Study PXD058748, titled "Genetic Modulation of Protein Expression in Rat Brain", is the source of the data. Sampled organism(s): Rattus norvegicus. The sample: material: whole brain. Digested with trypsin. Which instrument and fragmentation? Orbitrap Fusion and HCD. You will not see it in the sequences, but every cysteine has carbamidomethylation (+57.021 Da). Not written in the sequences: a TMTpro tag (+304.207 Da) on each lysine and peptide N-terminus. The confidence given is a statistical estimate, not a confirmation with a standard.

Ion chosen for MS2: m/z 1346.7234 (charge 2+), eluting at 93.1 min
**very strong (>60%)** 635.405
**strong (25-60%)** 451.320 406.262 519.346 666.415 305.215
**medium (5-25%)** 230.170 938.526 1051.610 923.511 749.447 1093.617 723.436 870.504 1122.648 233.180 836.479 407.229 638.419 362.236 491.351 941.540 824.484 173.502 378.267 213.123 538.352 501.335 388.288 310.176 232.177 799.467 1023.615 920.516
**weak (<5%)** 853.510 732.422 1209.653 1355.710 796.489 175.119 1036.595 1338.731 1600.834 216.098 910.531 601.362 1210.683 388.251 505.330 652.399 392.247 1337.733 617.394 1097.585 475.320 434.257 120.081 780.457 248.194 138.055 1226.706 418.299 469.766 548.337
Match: TLFGTNLASQFDGLSSNPSK
Confidence in the match: very strong, 99%
Mods: only the fixed ones
Elemental formula: C107[13C]14H192N26[15N]4O38
Precursor error: -1.6 ppm
Intensity explained: 73%
Cleavages seen: 17 of 19
Organism: Rattus norvegicus
Measured neutral mass: 2691.432 Da
Peak identities: 120.081: immonium F, 216.098: TN internal, 305.215: cleaved tag, 378.267: a1+, 406.262: b1+, 451.320: y1+, 491.351: a2+, 501.335: b2-H2O+, 519.346: b2+, 538.352: y2+, 617.394: y3-H2O+, 635.405: y3+, 638.419: a3+, 666.415: b3+, 723.436: b4+, 732.422: y4-NH3+, 749.447: y4+, 796.489: a5+, 824.484: b5+, 836.479: y5+, 910.531: a6+, 920.516: b6-H2O+, 923.511: y6+, 938.526: b6+, 1023.615: a7+, 1036.595: y7+, 1051.610: b7+, 1093.617: y8+, 1122.648: b8+, 1337.733: b10+, 1338.731: b10+ iso1, 1355.710: y10+